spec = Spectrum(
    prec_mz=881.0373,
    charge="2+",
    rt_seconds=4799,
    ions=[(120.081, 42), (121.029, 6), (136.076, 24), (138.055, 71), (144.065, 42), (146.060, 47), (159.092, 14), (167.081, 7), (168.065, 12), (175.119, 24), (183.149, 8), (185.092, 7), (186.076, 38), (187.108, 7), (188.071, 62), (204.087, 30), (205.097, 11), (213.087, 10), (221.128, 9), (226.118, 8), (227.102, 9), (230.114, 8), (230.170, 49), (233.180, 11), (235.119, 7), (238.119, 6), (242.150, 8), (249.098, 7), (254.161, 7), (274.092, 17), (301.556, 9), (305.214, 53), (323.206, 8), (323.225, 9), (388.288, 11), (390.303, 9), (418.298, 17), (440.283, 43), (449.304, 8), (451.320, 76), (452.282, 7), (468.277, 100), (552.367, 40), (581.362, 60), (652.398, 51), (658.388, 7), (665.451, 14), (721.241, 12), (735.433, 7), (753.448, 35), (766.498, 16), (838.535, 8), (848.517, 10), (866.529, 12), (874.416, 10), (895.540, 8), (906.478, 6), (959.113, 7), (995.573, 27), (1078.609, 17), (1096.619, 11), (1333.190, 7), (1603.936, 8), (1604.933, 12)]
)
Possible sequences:
#1 [+304.2071]-YLATLETLTK[+304.2071] (almost certain, 99%)
Molecular formula: C69[13C]14H139N13[15N]4O23
Calculated mass: 1760.0581 Da
Error: +1.1 ppm
Bonds covered: 9 of 9
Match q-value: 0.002
Measured neutral mass: 1760.060 Da
Assignments:
136.076 → imm Y
305.214 → intact tag
440.283 → a(1)
451.320 → y(1)
468.277 → b(1)
552.367 → y(2)
581.362 → b(2)
652.398 → b(3)
665.451 → y(3)
735.433 → b(4)-H2O
753.448 → b(4)
766.498 → y(4)
838.535 → a(5)
848.517 → b(5)-H2O
866.529 → b(5)
895.540 → y(5)
995.573 → b(6)
1078.609 → b(7)-H2O
1096.619 → b(7)

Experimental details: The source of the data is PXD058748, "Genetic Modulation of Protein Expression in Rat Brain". The sample was sourced from Rattus norvegicus. Sample details: material: whole brain. Protein digestion was performed with trypsin. Spectra were recorded on Orbitrap Fusion using HCD fragmentation.